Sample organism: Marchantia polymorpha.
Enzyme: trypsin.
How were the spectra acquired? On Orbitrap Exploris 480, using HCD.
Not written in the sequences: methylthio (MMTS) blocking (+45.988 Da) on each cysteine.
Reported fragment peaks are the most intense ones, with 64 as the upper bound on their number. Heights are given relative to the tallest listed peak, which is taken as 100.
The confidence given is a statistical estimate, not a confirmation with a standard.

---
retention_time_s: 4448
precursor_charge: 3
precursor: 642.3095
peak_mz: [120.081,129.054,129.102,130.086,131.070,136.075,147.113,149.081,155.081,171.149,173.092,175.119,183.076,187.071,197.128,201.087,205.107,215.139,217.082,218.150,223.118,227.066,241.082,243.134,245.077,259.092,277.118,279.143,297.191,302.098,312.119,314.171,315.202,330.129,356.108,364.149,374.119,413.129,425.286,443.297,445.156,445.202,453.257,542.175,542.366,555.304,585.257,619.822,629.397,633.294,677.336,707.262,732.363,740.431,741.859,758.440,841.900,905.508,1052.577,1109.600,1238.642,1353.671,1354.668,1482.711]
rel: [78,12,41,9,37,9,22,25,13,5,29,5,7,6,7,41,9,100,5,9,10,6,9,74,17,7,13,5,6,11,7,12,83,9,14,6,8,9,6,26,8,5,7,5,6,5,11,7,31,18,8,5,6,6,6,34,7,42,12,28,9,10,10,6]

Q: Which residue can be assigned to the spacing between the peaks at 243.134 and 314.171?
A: They sit 71.037 apart, and that matches alanine (A) (residue mass 71.037).

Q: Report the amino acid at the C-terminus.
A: Lysine (K)

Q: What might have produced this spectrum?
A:
- LEAEEDEGFFESVKPAK - near certain

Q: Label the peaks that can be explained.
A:
imm F: 120.081
y1-H2O: 129.102
y1-NH3: 130.086
y1: 147.113
internal EA-CO: 173.092
internal EA-H2O: 183.076
internal EG: 187.071
internal EA: 201.087
a2: 215.139
internal ES: 217.082
y2: 218.150
internal ED-H2O: 227.066
internal EE-H2O: 241.082
b2: 243.134
internal ED: 245.077
internal EE: 259.092
internal FE: 277.118
y3-H2O: 297.191
internal DEG: 302.098
internal EAE-H2O: 312.119
b3: 314.171
y3: 315.202
internal EAE: 330.129
internal EED-H2O: 356.108
internal FES: 364.149
internal EED: 374.119
y4-H2O: 425.286
y4: 443.297
internal AEED: 445.156
y8++: 453.257
y5: 542.366
y10++: 555.304
y11++: 619.822
y6: 629.397
y12++: 677.336
y7-H2O: 740.431
y13++: 741.859
y7: 758.440
y15++: 841.900
y8: 905.508
y9: 1052.577
y10: 1109.600
y11: 1238.642
y12: 1353.671
y12 iso1: 1354.668
y13: 1482.711

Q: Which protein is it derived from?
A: Uncharacterized protein (AXG93_3040s1140, A0A176W254), residues 839 to 855 (shared; other genes: 2).

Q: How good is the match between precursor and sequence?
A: Calc. m/z 642.3107, error -1.8 ppm.

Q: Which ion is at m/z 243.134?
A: The peak at m/z 243.134 is the ion b2, which here means the first 2 residues (LE), charge 1+.